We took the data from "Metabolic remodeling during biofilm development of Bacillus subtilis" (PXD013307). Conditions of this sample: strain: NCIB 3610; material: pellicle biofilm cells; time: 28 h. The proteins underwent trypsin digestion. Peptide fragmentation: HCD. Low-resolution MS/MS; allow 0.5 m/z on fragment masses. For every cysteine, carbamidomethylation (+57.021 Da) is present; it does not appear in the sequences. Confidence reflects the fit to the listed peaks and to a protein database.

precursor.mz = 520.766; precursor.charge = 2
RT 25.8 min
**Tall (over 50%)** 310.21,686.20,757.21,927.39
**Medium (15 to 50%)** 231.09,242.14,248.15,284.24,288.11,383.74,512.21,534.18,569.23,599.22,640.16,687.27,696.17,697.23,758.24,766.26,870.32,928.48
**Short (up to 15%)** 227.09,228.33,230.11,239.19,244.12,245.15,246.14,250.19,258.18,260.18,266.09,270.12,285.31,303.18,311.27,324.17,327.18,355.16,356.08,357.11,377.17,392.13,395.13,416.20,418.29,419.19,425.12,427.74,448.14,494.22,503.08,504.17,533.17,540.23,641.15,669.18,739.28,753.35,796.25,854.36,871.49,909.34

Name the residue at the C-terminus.
Residue: lysine (K).

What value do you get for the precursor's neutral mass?
(m/z − 1.00728) × 2 = 1039.517 Da.

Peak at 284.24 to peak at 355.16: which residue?
A difference of 70.92 is observed; it matches alanine (A), residue mass 71.04.

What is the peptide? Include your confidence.
IGLASSSDYK, secure, 99%

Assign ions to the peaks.
mz,ion
266.09,b3-H2O
284.24,b3
310.21,y2
327.18,a4
355.16,b4
425.12,y3
494.22,y4-H2O
599.22,y5
669.18,y6-NH3
686.20,y6
687.27,y6 iso1
739.28,y7-H2O
757.21,y7
758.24,y7 iso1
870.32,y8
871.49,y8 iso1
909.34,y9-H2O
927.39,y9
928.48,y9 iso1

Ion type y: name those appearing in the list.
y2, y3, y5, y6, y7, y8 and y9.

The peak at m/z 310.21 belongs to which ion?
m/z 310.21 is y2: the last 2 residues (YK), charge 1+.

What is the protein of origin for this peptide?
Putative phosphatase YhcW (yhcW, P54607), residues 104 to 113.